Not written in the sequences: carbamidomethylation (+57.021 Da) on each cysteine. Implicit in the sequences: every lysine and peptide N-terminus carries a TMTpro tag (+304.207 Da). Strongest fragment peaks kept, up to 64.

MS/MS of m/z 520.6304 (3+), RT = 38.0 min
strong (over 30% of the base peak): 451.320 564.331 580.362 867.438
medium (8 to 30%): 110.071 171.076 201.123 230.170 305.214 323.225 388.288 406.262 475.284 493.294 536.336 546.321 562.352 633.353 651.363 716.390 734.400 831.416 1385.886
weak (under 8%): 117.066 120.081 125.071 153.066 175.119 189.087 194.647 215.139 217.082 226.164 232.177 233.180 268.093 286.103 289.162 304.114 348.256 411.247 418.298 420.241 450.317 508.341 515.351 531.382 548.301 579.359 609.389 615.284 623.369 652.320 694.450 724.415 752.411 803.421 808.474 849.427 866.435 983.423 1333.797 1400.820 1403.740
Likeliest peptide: TSASTDIEK (0.99)
Mods: only the fixed ones; Error: -0.4 ppm; Backbone bonds with an ion: 8 of 8; Protein match: Microtubule-actin cross-linking factor 1 (Macf1, D3ZHV2); Position in protein: 1454-1462; Neutral mass: 1558.869 Da; Residues whose order the peaks leave open: none
Matched peaks:
b(6): 867.438
y(2): 580.362
y(1): 451.320
b(3): 564.331
b(2): 493.294
b(4): 651.363
b(4)-18: 633.353
y(2)-18: 562.352
tag ion: 305.214
b(2)-18: 475.284
b(1): 406.262
b(3)-18: 546.321
b(5)-18: 734.400
a(3): 536.336
internal ST-18: 171.076
b(6)-18: 849.427
y(4): 808.474
internal TD: 217.082
b(5): 752.411
internal STD-18: 286.103
a(4): 623.369
internal STD: 304.114
internal ST: 189.087
y(1)^2+: 226.164
a(5): 724.415

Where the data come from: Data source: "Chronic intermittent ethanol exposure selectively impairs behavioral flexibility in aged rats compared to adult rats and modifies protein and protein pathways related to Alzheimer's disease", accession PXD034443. The analysed material came from Rattus norvegicus. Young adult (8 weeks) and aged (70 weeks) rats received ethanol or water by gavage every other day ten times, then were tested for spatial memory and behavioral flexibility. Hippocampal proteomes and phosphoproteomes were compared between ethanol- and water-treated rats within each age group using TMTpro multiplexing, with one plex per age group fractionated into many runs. Sample conditions: material: hippocampus; time: aged (70 weeks old at start); tmt mix: ethanol gavage and water gavage rats; fraction: 19. The peptides result from digestion with trypsin. Source instrument: Q Exactive HF.